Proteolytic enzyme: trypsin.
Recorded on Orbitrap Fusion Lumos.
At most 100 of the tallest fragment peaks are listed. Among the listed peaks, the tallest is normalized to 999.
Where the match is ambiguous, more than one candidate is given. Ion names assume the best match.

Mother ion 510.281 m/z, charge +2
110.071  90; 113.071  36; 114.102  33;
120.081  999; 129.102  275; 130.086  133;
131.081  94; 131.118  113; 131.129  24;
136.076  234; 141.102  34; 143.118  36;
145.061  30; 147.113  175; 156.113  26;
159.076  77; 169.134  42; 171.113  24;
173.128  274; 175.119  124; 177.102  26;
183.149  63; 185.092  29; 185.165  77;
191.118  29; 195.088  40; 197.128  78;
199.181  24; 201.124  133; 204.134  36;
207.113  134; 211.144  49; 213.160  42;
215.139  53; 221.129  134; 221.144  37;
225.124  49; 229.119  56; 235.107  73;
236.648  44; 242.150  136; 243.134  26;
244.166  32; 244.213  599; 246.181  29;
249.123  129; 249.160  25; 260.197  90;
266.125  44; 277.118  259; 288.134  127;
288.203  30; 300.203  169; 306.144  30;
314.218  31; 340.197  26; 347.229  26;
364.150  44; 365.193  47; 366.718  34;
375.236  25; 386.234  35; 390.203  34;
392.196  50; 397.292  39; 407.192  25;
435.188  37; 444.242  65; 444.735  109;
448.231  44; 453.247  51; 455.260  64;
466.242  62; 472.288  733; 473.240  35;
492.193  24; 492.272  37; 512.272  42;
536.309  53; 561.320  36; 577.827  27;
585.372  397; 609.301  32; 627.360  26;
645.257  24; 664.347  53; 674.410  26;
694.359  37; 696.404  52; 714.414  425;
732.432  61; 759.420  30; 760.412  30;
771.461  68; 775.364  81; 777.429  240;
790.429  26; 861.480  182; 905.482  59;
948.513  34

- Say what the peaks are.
  175.119,y1 +R
288.203,y2 +I
375.236,y3 +S
472.288,y4 +P
236.648,y4(2+)
585.372,y5 +L
714.414,y6 +E
861.480,y7 +F
948.513,y8 +S
159.076,b2 +AS
306.144,b3 +F
435.188,b4 +E
455.260,y4-NH3
696.404,y6-H2O
288.134,b3-H2O
131.081,a2
407.192,a4
364.150,int SFE
390.203,int FEL
120.081,F immonium

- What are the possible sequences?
  ASFELPSIR (prob. 99%)

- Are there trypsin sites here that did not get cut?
  No, none.

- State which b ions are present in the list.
  b2, b3 and b4.

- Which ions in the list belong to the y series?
  y1, y2, y3, y4, y5, y6, y7 and y8.